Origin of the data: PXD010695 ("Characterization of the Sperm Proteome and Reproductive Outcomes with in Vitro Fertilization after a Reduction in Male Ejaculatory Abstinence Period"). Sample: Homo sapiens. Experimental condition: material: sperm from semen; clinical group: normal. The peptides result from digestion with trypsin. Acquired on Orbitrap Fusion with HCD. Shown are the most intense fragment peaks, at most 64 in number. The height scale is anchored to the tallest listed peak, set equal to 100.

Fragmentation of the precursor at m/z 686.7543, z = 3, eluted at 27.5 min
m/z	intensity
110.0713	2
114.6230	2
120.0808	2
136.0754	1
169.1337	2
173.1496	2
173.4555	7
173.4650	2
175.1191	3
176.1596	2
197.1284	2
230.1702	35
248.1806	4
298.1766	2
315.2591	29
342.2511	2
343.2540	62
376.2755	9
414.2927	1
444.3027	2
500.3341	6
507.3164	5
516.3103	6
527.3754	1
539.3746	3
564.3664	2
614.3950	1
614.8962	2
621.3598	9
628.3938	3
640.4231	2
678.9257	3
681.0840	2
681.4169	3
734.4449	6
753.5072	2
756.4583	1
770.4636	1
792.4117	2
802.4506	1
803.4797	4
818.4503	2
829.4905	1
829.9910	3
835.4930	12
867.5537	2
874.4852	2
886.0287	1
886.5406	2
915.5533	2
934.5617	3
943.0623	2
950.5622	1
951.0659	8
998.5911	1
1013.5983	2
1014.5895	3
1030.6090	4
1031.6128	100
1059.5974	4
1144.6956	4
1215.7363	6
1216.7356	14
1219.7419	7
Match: (tmt)-ALLK(tmt)DQQPGTFLLR, probability 0.90
Bond coverage: 8 of 13; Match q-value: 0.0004; Protein match: Signal transducer and activator of transcription 1-alpha/beta (STAT1, P42224)
Fragment assignments:
175.1191 → y1 +R
803.4797 → y7
1059.5974 → y9 +QQ
414.2927 → b2 +(tmt)-AL
527.3754 → b3 +L
500.3341 → b5^2 +K(tmt)D
564.3664 → b6^2 +Q
628.3938 → b7^2 +Q
829.4905 → b11^2
886.0287 → b12^2 +L
681.0840 → parent-NH3^3
120.0808 → imm. F
230.1702 → intact tag
681.4169 → parent-NH3^3 13C
829.9910 → b11^2 13C